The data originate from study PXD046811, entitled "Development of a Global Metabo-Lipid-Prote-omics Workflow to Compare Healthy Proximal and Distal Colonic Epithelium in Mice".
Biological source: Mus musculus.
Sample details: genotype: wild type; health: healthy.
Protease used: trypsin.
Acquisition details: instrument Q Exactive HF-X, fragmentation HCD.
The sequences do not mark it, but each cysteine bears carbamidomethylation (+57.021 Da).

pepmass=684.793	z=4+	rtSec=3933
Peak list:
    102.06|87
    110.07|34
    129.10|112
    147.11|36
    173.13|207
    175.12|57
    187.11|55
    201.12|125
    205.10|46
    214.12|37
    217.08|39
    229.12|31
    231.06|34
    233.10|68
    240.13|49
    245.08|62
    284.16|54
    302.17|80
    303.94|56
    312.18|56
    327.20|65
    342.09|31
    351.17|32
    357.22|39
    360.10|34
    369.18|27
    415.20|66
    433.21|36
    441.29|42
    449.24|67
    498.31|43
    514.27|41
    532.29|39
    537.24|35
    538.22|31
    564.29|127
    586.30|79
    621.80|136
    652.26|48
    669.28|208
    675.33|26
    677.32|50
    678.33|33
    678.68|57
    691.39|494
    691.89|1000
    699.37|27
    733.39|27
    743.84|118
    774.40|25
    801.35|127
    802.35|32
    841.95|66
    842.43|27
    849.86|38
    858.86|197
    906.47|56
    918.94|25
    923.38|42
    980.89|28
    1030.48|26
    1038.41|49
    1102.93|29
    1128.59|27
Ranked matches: {"SLTMVEDN[+0.9840]EDDDEDGEELLHHHR": 0.85, "SLTMVEDNEDDDEDGEELLHHHR with an M+1 precursor": 0.10}
A deamidated peptide is hard to tell from a heavier isotope of the unmodified one.
Calculated mass: 2735.1253 Da
Bond coverage: 17 of 22
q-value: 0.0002
Residues the ladder does not order: S1-L2, D12-E13, G15-L18
Labelled peaks for the leading candidate: 175.12 is y1, 312.18 is y2, 449.24 is y3, 586.30 is y4, 699.37 is y5, 564.29 is y9 2+, 621.80 is y10 2+, 743.84 is y12 2+, 801.35 is y13 2+, 858.86 is y14 2+, 923.38 is y15 2+, 980.89 is y16 2+, 1038.41 is y17 2+, 1102.93 is y18 2+, 201.12 is b2, 302.17 is b3, 433.21 is b4, 532.29 is b5, 677.32 is y11-H2O 2+, 849.86 is y14-H2O 2+, 284.16 is b3-H2O, 415.20 is b4-H2O, 514.27 is b5-H2O, 173.13 is a2, 342.09 is internal EDN[+0.9840]-H2O, 360.10 is internal EDN[+0.9840], 102.06 is imm(E), 110.07 is imm(H)